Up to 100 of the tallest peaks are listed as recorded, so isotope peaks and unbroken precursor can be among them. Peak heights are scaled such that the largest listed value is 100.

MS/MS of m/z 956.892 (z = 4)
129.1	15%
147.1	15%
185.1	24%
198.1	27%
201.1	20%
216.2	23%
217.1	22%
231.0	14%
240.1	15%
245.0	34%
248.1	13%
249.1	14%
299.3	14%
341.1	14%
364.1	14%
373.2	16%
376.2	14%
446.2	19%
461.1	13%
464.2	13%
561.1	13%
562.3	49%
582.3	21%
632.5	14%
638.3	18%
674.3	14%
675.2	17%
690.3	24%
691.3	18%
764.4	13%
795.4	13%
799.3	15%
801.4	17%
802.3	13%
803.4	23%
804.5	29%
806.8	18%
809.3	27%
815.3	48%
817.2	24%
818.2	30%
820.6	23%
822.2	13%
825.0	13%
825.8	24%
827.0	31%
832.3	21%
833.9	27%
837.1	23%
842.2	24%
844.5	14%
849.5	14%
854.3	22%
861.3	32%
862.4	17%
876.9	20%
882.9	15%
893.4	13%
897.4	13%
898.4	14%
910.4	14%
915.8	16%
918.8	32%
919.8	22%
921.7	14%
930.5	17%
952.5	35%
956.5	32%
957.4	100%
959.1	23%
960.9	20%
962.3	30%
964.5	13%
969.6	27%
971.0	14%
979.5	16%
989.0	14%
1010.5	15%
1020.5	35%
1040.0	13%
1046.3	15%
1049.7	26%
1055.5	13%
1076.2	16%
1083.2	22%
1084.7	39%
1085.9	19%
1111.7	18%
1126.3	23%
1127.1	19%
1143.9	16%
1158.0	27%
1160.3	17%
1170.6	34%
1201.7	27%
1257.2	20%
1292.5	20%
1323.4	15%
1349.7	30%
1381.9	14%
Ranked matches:
1) GGTM(+15.99)TDLDEQDDESM(+15.99)ETTGKDEDENSTGNKGEQTK (99%)
PTMs: oxidation on M4 and oxidation on M15 | Calculated monoisotopic mass: 3823.5280 Da | Intensity explained: 24% | Backbone bonds with an ion: 16 of 34 | Precursor neutral mass: 3823.539 Da | Order not fixed by the main ion series: G1-T3, M4-T5, D6-D11, D12-E13, E16-T17, T18-D23, E24-N25, S26-T27, G31-E32
Peak assignments: 129.1 y1-H2O; 147.1 y1; 216.2 b3; 248.1 y2; 376.2 y3; 464.2 b5; 561.1 b6-H2O; 562.3 y5; 674.3 b7-H2O; 690.3 y6; 804.5 y7; 844.5 y8-NH3 or y23+++; 861.3 y8; 862.4 y8 M+1; 882.9 y24+++; 952.5 p-H2O++++; 969.6 y18++; 1049.7 y10; 1084.7 y20++; 1158.0 y21++; 1201.7 y22++; 1292.5 y12

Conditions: Organism of origin: Mus musculus. Conditions of this sample: material: endothelial cells. The instrument used was Orbitrap Fusion Lumos. The fragment scans are low resolution (about ±0.5 m/z).